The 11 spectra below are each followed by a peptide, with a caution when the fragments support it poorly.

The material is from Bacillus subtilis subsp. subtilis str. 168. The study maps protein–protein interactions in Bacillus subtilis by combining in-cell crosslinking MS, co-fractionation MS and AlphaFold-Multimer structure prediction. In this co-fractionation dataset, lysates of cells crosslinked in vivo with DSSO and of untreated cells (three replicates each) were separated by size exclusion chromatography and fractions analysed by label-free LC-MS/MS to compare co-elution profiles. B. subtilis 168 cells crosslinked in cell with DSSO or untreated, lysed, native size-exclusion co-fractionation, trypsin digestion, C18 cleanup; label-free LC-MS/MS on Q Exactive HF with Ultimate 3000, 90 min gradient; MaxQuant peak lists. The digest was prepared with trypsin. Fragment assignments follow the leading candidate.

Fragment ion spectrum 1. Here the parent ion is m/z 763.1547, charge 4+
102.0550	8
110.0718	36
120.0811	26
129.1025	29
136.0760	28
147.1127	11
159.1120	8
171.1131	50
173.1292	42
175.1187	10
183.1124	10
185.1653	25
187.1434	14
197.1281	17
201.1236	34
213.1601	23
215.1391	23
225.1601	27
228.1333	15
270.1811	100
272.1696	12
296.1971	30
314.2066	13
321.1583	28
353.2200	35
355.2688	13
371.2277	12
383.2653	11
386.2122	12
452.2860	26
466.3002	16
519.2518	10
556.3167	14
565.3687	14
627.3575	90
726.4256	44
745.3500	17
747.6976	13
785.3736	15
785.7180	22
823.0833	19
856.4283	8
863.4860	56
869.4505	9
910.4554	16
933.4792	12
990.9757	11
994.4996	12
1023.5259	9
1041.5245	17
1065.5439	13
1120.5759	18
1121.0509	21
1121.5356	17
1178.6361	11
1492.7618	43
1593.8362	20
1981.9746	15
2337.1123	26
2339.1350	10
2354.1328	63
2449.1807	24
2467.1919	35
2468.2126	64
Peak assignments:
mz,ion
175.12,y1
272.17,y2
386.21,y3
556.32,y5
627.36,y6
726.43,y7
863.49,y8
1065.54,y10
1178.64,y11
1593.84,y15
933.48,y17++
990.98,y18++
1041.52,y19++
2354.13,y22
785.37,y22+++
2467.19,y23
823.08,y23+++
171.11,b2
270.18,b3
383.27,b4
2337.11,y22-NH3
2449.18,y23-H2O
466.30,b5-H2O
565.37,b6-H2O
355.27,a4
173.13,int. TV-CO
183.11,int. TV-H2O
185.17,int. VL-CO
187.14,int. LT-CO
197.13,int. LT-H2O
201.12,int. TV
213.16,int. VL
215.14,int. LT
228.13,int. LN
296.20,int. VLT-H2O
314.21,int. VLT
371.23,int. GVLT
102.06,imm E
110.07,imm H
2468.21,y23 isotope
Best candidate: IGVLTVLNGTTDEE[Methyl]TAKDIAMHVAAVNPR
Reliability: 35%
Close rivals: IGVLTVLNGTTDE[Methyl]ETAKDIAMHVAAVNPR (35%); IGVLTVLNGTTDEETAKD[Methyl]IAMHVAAVNPR (15%)

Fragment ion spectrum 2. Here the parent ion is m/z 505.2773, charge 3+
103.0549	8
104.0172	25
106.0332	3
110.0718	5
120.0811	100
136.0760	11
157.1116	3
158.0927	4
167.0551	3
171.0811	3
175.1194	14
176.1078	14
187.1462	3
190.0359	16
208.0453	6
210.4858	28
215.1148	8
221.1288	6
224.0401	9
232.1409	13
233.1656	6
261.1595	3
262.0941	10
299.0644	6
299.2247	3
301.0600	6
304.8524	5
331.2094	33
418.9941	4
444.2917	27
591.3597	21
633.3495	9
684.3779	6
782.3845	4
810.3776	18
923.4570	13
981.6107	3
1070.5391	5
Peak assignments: no assignments
Best candidate: unidentified

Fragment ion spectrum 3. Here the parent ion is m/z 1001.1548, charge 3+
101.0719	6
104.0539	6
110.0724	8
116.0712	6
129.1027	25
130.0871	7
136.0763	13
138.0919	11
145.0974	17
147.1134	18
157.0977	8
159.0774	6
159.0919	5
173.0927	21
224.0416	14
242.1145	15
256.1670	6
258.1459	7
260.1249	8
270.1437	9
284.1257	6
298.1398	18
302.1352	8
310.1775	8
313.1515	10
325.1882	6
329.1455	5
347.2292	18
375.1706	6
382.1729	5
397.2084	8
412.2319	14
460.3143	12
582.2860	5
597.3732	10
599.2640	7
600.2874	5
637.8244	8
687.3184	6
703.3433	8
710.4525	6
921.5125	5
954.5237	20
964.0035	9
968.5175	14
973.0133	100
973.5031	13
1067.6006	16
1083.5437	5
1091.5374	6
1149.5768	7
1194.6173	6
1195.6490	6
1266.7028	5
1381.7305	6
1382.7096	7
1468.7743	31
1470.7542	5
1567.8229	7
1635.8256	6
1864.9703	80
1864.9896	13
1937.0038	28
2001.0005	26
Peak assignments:
mz,ion
147.11,y1
347.23,y3
460.31,y4
597.37,y5
710.45,y6
954.52,y8
1067.60,y9
1195.65,y10
1266.70,y11
1381.73,y12
1468.77,y13
1567.82,y14
1864.97,y17
968.52,y18++
1083.54,y20++
173.09,b2
260.12,b3
129.10,y1-H2O
130.09,y1-NH3
242.11,b3-H2O
313.15,b4-H2O
687.32,b7-H2O
145.10,a2
159.08,int. AS
284.13,int. TEA-H2O
298.14,int. EAP
302.14,int. TEA
375.17,int. SC[+71.0371]L
397.21,int. PGE[+14.0157]V
599.26,int. PGE[+14.0157]VSD
101.07,imm Q
104.05,imm M
110.07,imm H
Best candidate: TASASC[+71.0371]LMTEAPGE[+14.0157]VSDAQLDELHLSIK
Reliability: 35%

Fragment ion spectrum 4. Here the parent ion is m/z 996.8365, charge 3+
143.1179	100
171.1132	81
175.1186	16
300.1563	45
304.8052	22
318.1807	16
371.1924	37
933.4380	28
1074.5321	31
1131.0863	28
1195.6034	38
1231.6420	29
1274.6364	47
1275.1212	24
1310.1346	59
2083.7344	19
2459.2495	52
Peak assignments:
mz,ion
175.12,y1
318.18,y2
1074.53,y18++
1131.09,y19++
171.11,b2
300.16,b3
371.19,b4
143.12,a2
Best candidate: GLEAASAQLEVIQIEGQAADYEDRIE[Methyl]R
Reliability: 5%
Close rivals: GLEAASAQLE[Methyl]VIQIEGQAADYEDRIER (5%); GLEAASAQLEVIQIEGQAADYE[Methyl]DRIER (5%); GLEAASAQLEVIQIE[Methyl]GQAADYEDRIER (5%)

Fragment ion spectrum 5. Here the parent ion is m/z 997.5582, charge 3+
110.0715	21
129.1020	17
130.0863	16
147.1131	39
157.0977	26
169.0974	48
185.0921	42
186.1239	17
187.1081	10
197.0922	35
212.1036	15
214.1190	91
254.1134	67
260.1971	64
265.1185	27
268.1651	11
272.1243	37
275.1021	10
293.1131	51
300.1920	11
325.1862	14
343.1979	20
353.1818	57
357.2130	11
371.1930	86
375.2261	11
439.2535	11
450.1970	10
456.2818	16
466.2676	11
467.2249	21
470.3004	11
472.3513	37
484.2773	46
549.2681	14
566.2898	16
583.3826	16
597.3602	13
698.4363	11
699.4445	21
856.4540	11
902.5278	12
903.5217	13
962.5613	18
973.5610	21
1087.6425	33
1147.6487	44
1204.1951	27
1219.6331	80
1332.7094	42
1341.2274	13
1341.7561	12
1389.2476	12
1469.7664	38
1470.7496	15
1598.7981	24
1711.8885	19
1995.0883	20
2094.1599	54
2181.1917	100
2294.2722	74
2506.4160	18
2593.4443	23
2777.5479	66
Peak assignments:
mz,ion
147.11,y1
260.20,y2
472.35,y4
1219.63,y11
1332.71,y12
1469.77,y13
1598.80,y14
1711.89,y15
856.45,y15++
2094.16,y19
2181.19,y20
2294.27,y21
1147.65,y21++
1204.20,y22++
2506.42,y23
2593.44,y24
2777.55,y26
214.12,b2
129.10,y1-H2O
130.09,y1-NH3
197.09,b2-NH3
467.22,b5-H2O
566.29,b6-H2O
186.12,a2
157.10,int. GV
169.10,int. SV-H2O
185.09,int. PS
187.11,int. SV
212.10,int. NP
254.11,int. PSS-H2O
272.12,int. PSS
300.19,int. SVI
357.21,int. LSGV
371.19,int. PSSV
484.28,int. PSSVI
597.36,int. PSSVIL
110.07,imm H
Best candidate: VNPSSVILSGVLLLEHLGW[Trp->Kynurenin]NEAADLVIK
Reliability: 80%

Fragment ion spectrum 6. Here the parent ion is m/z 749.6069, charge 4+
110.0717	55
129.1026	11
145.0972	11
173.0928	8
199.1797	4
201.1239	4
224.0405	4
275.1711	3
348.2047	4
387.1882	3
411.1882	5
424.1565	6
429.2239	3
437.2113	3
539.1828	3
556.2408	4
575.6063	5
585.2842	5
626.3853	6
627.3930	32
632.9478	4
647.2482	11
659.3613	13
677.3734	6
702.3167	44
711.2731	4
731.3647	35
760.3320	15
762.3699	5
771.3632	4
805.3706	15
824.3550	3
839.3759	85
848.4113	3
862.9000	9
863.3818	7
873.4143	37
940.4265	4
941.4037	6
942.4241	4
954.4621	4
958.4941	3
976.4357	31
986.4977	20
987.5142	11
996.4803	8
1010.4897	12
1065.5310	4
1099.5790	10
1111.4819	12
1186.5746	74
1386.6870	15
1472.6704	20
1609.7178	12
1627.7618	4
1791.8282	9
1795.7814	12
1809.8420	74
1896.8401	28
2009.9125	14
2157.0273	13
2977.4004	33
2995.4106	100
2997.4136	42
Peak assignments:
mz,ion
429.22,y3
702.32,y6
839.38,y7
976.44,y8
1186.57,y10
1472.67,y13
1609.72,y14
805.37,y14++
1795.78,y16
1896.84,y17
632.95,y17+++
2009.91,y18
647.25,b5
760.33,b6
873.41,b7
437.21,b7++
986.50,b8
1099.58,b9
1386.69,b12
762.37,b13++
1809.84,b16
1010.49,b18++
2157.03,b19
411.19,y7-H2O++
585.28,y10-NH3++
1791.83,b16-H2O
2995.41,p
145.10,int. TA-CO
173.09,int. TA
348.20,int. PIH
424.16,int. DHGN
110.07,imm H
Best candidate: MREDDLLIITADHGNDPIHHGTDH[Oxidation]TR
Reliability: 70%

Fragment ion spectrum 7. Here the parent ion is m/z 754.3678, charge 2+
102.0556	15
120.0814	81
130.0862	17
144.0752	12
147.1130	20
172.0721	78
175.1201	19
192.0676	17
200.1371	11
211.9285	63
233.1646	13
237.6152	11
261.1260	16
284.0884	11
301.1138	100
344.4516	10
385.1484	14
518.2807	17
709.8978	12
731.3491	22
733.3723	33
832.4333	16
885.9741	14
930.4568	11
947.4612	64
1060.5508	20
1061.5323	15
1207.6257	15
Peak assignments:
mz,ion
147.11,y1
518.28,y4
733.37,y6
832.43,y7
947.46,y8
1060.55,y9
1207.63,y10
172.07,b2
301.11,b3
130.09,y1-NH3
284.09,b3-NH3
144.08,a2
102.06,imm E
120.08,imm F
Best candidate: NGEFIDVTNE[Methyl]DLK
Reliability: 50%
Close rivals: NGEFIDVTNED[Methyl]LK (35%)

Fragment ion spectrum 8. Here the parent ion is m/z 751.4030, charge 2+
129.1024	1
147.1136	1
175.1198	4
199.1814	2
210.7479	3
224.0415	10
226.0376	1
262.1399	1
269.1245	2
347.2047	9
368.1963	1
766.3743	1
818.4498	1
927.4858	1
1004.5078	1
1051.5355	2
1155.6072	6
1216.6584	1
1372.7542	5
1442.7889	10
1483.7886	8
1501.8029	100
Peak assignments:
mz,ion
175.12,y1
347.20,y3
818.45,y8
1004.51,y10
1216.66,y12
1372.75,y13
927.49,b9
1155.61,b11
269.12,b2-NH3
368.20,b3-NH3
1501.80,p
Best candidate: ERVIGQ[Deamidated]SGVLDTAR
Reliability: 95%

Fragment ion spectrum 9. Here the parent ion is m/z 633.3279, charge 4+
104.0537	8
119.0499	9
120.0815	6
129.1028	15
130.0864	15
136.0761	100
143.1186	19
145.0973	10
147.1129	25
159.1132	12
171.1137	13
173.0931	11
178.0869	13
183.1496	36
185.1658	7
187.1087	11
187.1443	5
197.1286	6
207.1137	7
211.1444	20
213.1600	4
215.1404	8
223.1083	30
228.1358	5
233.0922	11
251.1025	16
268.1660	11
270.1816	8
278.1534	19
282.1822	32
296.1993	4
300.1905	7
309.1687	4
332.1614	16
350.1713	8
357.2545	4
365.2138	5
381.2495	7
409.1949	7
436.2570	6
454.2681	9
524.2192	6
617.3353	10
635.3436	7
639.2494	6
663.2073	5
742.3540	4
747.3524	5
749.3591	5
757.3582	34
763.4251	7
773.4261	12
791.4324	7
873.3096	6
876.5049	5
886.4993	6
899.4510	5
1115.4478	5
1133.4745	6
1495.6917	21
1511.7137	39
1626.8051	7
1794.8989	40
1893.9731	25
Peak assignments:
mz,ion
147.11,y1
278.15,y2
409.19,y3
524.22,y4
663.21,y5
1133.47,y10
757.36,y14++
1626.81,y15
251.10,b2
350.17,b3
635.34,b6
791.43,b8
129.10,y1-H2O
130.09,y1-NH3
873.31,y7-NH3
1115.45,y10-H2O
1495.69,y14-H2O
233.09,b2-H2O
332.16,b3-H2O
617.34,b6-H2O
773.43,b8-H2O
886.50,b9-H2O
223.11,a2
143.12,int. AV-CO
145.10,int. TA-CO
159.11,int. SV-CO
171.11,int. AV
173.09,int. TA
183.15,int. LP-CO
185.17,int. VL-CO
187.11,int. SV
187.14,int. LT-CO
197.13,int. LT-H2O
211.14,int. LP
213.16,int. VL
215.14,int. LT
228.14,int. NI
270.18,int. VGL
282.18,int. PIA
300.19,int. SVL
381.25,int. GLLP
104.05,imm M
136.08,imm Y
Best candidate: YSVLTAVGLLPIAVSGVNIDDMMK + an aluminium ion in place of three protons (+23.958 Da) (site open)
Reliability: 90%

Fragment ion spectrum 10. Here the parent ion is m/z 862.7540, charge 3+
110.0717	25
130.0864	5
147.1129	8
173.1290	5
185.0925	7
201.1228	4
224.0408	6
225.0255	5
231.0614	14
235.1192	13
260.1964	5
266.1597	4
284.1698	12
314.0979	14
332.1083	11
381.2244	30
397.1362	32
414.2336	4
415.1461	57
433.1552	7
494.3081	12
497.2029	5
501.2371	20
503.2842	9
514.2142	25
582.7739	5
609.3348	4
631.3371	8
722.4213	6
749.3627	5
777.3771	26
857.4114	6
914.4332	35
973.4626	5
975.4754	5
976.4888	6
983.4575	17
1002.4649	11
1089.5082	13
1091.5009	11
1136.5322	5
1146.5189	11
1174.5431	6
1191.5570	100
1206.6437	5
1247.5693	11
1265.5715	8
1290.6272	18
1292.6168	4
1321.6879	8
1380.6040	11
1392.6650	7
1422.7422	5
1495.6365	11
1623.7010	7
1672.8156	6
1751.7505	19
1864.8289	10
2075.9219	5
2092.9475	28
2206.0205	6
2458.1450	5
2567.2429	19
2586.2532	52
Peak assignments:
mz,ion
147.11,y1
284.17,y2
381.22,y3
494.31,y4
609.33,y5
722.42,y6
1206.64,y10
1321.69,y11
1672.82,y14
777.38,b7
914.43,b8
501.24,b9++
582.77,b10++
1265.57,b11
1380.60,b12
1495.64,b13
1623.70,b14
1751.75,b15
1864.83,b16
2092.95,b18
2206.02,b19
130.09,y1-NH3
266.16,y2-H2O
983.46,b9-H2O
1146.52,b10-H2O
1247.57,b11-H2O
2075.92,b18-NH3
2586.25,p
173.13,int. TV-CO
201.12,int. TV
231.06,int. N[Deamidated]D
235.12,int. PH
314.10,int. TN[Deamidated]D-H2O
332.11,int. TN[Deamidated]D
110.07,imm H
Best candidate: RGMMTTVHSYTN[Deamidated]DQQILDLPHK
Reliability: 99%

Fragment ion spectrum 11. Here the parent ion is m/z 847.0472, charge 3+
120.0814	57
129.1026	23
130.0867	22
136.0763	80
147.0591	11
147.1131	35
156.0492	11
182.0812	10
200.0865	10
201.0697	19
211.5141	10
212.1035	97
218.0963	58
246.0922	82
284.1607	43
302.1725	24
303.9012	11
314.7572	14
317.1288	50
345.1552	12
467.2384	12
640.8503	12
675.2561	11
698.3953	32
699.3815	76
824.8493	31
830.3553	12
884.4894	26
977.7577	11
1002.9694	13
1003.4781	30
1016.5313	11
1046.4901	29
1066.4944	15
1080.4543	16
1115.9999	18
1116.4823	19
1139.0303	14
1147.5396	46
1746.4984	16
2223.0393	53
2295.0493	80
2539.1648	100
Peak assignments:
mz,ion
147.11,y1
1002.97,y18++
1046.49,y19++
2223.04,y20
1147.54,y21++
246.09,b2
317.13,b3
129.10,y1-H2O
130.09,y1-NH3
1139.03,y21-NH3++
218.10,a2
120.08,imm F
136.08,imm Y
1003.48,y18++ isotope
Best candidate: AC[Propionamide]AMSGYLLGVNPFDQPGVEAYK with a calcium ion in place of two protons (+37.947 Da); the site is not settled
Reliability: 40%